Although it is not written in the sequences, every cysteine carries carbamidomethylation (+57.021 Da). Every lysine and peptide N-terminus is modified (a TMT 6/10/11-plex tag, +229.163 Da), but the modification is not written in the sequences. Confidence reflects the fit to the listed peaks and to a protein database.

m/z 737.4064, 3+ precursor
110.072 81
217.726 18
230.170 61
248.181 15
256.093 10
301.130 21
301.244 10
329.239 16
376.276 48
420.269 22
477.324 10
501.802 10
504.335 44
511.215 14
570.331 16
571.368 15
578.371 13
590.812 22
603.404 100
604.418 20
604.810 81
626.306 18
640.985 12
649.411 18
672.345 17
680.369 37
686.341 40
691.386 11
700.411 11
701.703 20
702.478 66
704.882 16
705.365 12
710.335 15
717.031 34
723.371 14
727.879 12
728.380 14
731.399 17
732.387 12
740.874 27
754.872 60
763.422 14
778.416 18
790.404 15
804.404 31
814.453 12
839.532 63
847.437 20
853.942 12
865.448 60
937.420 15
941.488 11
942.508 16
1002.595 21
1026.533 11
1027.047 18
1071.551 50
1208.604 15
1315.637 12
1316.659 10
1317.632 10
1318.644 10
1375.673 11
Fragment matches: 376.276: y1, 504.335: y2, 603.404: y3, 702.478: y4, 839.532: y5, 420.269: y5 2+, 1002.595: y6, 501.802: y6 2+, 570.331: y7 2+, 941.488: y13 2+, 329.239: b1, 571.368: b3, 700.411: b4, 814.453: b5, 942.508: b6, 1071.551: b7, 1208.604: b8, 604.810: b8 2+, 686.341: b9 2+, 754.872: b10 2+, 804.404: b11 2+, 853.942: b12 2+, 301.244: a1, 731.399: precursor-H2O 3+, 301.130: internal HY, 110.072: immonium H, 230.170: intact tag
Possible peptides:
1) VLEENQEHYHVVQK, high, 99%
PTMs: only the fixed ones; Chemical formula: C93[13C]8H158N24[15N]2O29; Theoretical neutral mass: 2209.1897 Da; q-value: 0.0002; From protein: Nuclear pore complex protein Nup107 (Nup107, P52590); Location: 505-518; Order not fixed by the main ion series: L2-E3

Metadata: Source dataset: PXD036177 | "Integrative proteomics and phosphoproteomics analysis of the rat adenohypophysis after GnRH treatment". The sample derives from Rattus norvegicus. The sample: material: adenohypophysis; multiplexed conditions: negative control and GnRH (gonadorelin) treated. Digest: trypsin. Fragmentation: HCD; instrument: Q Exactive HF.